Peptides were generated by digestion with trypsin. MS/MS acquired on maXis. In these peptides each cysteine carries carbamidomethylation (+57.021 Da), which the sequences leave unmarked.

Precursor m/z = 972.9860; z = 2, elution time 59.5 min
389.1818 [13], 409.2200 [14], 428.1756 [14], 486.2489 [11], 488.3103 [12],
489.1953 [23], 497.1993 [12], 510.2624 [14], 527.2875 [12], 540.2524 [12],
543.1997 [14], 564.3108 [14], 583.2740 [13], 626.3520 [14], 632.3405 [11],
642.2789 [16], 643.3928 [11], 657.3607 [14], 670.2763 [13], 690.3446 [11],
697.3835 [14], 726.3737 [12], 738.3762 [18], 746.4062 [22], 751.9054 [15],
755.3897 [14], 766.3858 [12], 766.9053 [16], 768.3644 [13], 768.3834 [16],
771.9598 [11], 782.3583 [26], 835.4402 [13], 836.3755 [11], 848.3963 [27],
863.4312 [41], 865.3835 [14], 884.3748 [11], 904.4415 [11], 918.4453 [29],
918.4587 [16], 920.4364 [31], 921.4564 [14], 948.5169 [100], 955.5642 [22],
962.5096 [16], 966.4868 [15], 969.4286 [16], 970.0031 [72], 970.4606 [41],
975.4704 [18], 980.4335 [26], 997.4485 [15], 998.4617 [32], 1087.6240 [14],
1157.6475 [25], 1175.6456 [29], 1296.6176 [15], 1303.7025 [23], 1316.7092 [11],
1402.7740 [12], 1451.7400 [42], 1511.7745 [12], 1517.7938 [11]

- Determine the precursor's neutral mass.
  Applying (m/z − 1.00728) × 2 yields 1943.957 Da.

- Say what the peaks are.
  409.2200 is y3; 428.1756 is b4; 510.2624 is y4; 543.1997 is b5; 642.2789 is b6; 738.3762 is y6; 884.3748 is b8; 948.5169 is y8; 980.4335 is b9-NH3; 997.4485 is b9; 1157.6475 is y10-H2O; 1175.6456 is y10; 1303.7025 is y11; 1402.7740 is y12; 1517.7938 is y13

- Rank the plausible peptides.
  {"PSQDDVQNLPIDITFSR": "confident"}